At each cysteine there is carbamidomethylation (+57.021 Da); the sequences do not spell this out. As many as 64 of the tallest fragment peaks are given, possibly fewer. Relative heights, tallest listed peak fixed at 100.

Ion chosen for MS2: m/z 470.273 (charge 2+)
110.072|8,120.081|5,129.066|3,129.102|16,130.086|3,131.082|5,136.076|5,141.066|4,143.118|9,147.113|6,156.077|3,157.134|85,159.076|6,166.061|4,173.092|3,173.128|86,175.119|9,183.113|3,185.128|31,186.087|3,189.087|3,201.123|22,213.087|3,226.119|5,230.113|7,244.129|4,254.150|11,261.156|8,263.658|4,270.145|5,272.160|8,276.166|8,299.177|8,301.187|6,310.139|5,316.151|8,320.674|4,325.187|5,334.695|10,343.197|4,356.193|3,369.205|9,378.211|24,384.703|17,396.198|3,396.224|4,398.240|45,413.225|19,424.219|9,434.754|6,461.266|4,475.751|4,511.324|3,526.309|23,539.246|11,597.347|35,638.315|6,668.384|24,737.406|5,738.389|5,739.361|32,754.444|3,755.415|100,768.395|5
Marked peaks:
immonium H	110.072
internal-SA-CO	131.082
internal-SA-H2O	141.066
a2	157.134
internal-SA	159.076
internal-LS-CO	173.128
y1	175.119
internal-LS-H2O	183.113
b2	185.128
internal-LS	201.123
internal-SAA	230.113
b3-H2O	254.150
y4++	263.658
b3	272.160
y2	276.166
y5++	299.177
b4-H2O	325.187
y6++	334.695
b4	343.197
y7-H2O++	369.205
y7++	378.211
y3-NH3	396.198
b5-H2O	396.224
y3	413.225
y8++	434.754
prec-H2O++	461.266
y4	526.309
y5	597.347
y6	668.384
y7-H2O	737.406
y7-NH3	738.389
y7	755.415
Ranked matches: {"ALSAALHTR": 0.99}
Elemental formula: C40H70N14O12; Theoretical neutral mass: 938.5298 Da; Matched intensity: 70%; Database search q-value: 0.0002; Residues whose order the peaks leave open: none

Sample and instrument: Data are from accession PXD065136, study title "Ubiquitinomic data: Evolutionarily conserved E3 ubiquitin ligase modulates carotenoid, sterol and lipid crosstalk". The sample under study is from Phaffia rhodozyma. Sample details: strain: CBS 6938; genotype: wild type; material: cells; time: 12 h culture; extract: K-ε-GG ubiquitin remnant peptide enrichment. Digestion: trypsin. Spectra were acquired by HCD fragmentation; the instrument was Q Exactive HF-X.